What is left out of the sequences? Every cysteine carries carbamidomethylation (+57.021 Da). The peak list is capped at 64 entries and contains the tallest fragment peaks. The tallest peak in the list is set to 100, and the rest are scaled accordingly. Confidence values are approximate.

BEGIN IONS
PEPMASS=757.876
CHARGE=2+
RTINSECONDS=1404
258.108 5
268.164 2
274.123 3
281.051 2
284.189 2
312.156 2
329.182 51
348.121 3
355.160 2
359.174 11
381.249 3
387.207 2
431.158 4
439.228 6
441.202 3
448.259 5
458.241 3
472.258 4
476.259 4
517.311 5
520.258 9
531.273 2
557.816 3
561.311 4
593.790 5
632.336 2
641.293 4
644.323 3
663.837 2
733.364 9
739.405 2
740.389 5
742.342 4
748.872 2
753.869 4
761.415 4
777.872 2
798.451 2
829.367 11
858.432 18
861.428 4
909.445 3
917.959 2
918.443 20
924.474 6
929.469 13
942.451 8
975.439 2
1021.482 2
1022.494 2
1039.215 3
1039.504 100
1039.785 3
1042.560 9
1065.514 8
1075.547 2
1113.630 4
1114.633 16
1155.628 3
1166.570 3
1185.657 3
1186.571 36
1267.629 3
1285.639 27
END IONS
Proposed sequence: TQVFPLSTSDYTR
Posterior probability: 0.99
Molecular formula: C67H103N17O23
Calculated mass: 1513.7413 Da
Matched intensity: 56%
Cleavages seen: 8 of 12
Neutral mass: 1513.737 Da
Annotated peaks: 312.156 = b3-NH3, 329.182 = b3, 439.228 = y3, 458.241 = b4-H2O, 472.258 = internal-QVFP, 520.258 = y9++, 593.790 = y10++, 641.293 = y5, 742.342 = y6, 748.872 = p-H2O++, 829.367 = y7, 942.451 = y8, 1021.482 = y9-H2O, 1022.494 = y9-H2O M+1, 1039.504 = y9, 1186.571 = y10, 1267.629 = y11-H2O, 1285.639 = y11
Likely co-fragmented peptide: LREAGLSAYNHNLDTSPEHYGDIISTR, 4+, precursor 758.12. Ions: 761.415 = y7, 798.451 = b8, 924.474 = y8, 1075.547 = b10

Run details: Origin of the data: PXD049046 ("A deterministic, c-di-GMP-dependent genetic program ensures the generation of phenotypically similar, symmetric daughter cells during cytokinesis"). The sample originates from Myxococcus xanthus. Cells with biotin 100 µM and cephalexin 35 µg/ml for 4 h; RIPA lysis, streptavidin bead enrichment, on-bead trypsin digest, C18 desalting; nanoLC C18 40 min gradient, Orbitrap Exploris 480, data-dependent acquisition. The sample: material: cells; treatment: biotin 100 µM and cephalexin 35 µg/ml; time: 4 h; medium: 1% CTT liquid medium; extract: streptavidin enrichment of biotinylated proteins, on-bead tryptic digest. The proteins had been digested by trypsin. Instrument used: Orbitrap Exploris 480. Fragmentation used: HCD.